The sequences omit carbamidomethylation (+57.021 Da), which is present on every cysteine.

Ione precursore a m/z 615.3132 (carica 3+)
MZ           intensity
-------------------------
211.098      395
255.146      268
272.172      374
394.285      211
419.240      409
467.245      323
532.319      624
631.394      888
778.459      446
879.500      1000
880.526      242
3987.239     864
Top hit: DSGSGEIGYVTFVLFPR
Probability: 0.90
Other contenders: none
Modifications: none | Elemental formula: C85H126N20O26 | Monoisotopic mass: 1842.9152 Da | Precursor error: +1.4 ppm | Backbone bonds with an ion: 6 of 16 | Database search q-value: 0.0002 | Order taken from the database: D1-V10, P16-R17
Fragment assignments: y2-NH3 255.146; y2 272.172; y3 419.240; y4 532.319; y5 631.394; y6 778.459; y7 879.500

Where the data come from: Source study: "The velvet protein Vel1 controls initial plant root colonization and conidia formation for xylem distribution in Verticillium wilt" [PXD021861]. Species: Verticillium dahliae JR2. Recorded for this sample: strain: JR2; material: mycelium; medium: potato dextrose medium; time: 72 h growth; extract: GFP-Trap affinity pull-down. Protease used: trypsin. The instrument used was Q Exactive HF. Where isotope peaks gave a fragment's charge, it was converted to its singly charged m/z.